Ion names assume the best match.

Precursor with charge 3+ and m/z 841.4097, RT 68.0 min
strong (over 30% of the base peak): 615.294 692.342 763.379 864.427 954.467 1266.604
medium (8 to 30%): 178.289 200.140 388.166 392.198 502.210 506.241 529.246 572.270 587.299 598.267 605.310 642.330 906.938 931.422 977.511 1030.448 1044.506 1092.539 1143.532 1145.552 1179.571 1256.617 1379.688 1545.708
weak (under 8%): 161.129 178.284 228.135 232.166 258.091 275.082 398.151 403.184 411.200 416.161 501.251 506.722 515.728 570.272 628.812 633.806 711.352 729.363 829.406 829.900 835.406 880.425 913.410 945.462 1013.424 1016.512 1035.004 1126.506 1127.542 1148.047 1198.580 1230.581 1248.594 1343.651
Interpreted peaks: a2 200.140 | b2 228.135 | internal-PC[Carbamidomethyl] 258.091 | internal-C[Carbamidomethyl]N 275.082 | b3 388.166 | y3 392.198 | internal-LSSD 403.184 | internal-PC[Carbamidomethyl]SA 416.161 | internal-LC[Carbamidomethyl]NI 501.251 | b4 502.210 | y4 506.241 | internal-PC[Carbamidomethyl]SAL 529.246 | a5 587.299 | b5-NH3 598.267 | y5 605.310 | b5 615.294 | y12^2 633.806 | internal-PC[Carbamidomethyl]SALL 642.330 | y6 692.342 | y7 763.379 | parent-H2O^3 835.406 | y8 864.427 | y18-H2O^2 945.462 | y18^2 954.467 | y9 977.511 | b9-NH3 1013.424 | b9 1030.448 | y10 1092.539 | b10-NH3 1126.506 | b10 1143.532 | y21^2 1148.047 | y11 1179.571 | y12-H2O 1248.594 | b11 1256.617 | y12 1266.604 | b12 1343.651 | y13 1379.688 | b14 1545.708
Likeliest peptide: NLC[Carbamidomethyl]NIPC[Carbamidomethyl]SALLSSDITASVNC[Propionamide]AK (prob. 75%)
Measured neutral mass: 2521.207 Da

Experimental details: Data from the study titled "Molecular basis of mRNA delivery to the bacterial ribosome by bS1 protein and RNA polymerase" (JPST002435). In terms of species, the sample is from Escherichia coli. Digestion protease: trypsin. Precursors were fragmented using HCD; instrument: Orbitrap Fusion Lumos.